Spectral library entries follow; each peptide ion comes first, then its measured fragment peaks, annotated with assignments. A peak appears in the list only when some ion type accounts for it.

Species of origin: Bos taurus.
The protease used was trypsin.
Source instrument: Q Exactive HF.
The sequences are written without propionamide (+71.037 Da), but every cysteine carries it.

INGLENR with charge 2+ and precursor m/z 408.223
- 702.351 14 [y6]
- 685.325 6 [y6-NH3]
- 588.310 22 [y5]
- 531.287 3 [y4]
- 418.204 13 [y3]
- 399.219 3 [parent-H2O^2]
- 342.672 1 [y6-H2O^2]
- 289.161 7 [y2]
- 285.155 4 [b3]
- 272.135 1 [y2-NH3]
- 228.134 7 [b2]
- 211.107 5 [b2-NH3]
- 200.140 2 [a2]
- 175.119 6 [y1]
- 171.113 2 [int(GL)]
- 143.118 1 [int(GL-CO)]
- 102.055 1 [imm. E]
- 87.056 3 [imm. N]
- 86.097 100 [imm. L/I]
- 84.045 1 [imm. E-H2O]
How sure: high

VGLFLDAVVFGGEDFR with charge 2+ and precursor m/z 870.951
- 1324.657 45 [y12]
- 1211.561 79 [y11]
- 1096.543 45 [y10]
- 1025.494 52 [y9]
- 926.435 100 [y8]
- 827.364 75 [y7]
- 716.385 19 [b7]
- 680.303 32 [y6]
- 417.251 14 [b4]
- 376.188 14 [int(FLD)]
- 322.187 67 [y2]
- 318.181 14 [int(GLF)]
- 270.182 47 [b3]
- 261.160 22 [int(LF)]
- 233.165 15 [int(LF-CO)]
- 175.119 26 [y1]
- 139.089 9 [b2-H2O]
- 129.102 35 [a2]
- 120.081 77 [imm. F]
How sure: high